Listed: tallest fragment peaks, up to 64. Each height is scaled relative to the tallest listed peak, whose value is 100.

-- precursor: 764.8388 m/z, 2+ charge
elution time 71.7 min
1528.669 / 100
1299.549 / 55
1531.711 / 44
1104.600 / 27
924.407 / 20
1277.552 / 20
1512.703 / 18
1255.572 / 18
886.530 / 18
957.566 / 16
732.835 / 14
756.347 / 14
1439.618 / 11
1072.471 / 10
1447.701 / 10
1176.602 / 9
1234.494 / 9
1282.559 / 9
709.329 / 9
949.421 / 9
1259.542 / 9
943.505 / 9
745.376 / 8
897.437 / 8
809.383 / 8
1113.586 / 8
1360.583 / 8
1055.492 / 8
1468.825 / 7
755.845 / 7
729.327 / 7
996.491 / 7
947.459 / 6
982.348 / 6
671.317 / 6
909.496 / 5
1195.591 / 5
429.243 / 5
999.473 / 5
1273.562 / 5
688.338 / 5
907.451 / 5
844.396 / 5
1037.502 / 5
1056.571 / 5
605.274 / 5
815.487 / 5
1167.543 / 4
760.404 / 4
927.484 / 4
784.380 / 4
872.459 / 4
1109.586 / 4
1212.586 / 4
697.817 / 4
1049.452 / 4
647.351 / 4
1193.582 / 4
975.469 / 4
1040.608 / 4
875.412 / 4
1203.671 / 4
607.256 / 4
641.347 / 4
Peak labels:
809.383,y(7)
924.407,y(8) +D
1273.562,y(10) +W(ox)F
1360.583,y(11) +S
729.327,y(12)++ +P
605.274,b(5)
1439.618,y(12)-H2O
755.845,prec-H2O++
1528.669,prec
Peptide: APSW(ox)FDTGLSEM(ox)R, 40%; another sequence or form, 60%
Observed mass: 1527.663 Da

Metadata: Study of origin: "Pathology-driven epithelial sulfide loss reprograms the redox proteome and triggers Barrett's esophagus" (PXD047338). Source species: Homo sapiens. The sample: material: esophageal biopsy. The sample was digested using trypsin. Note that the instrument was timsTOF Pro 2.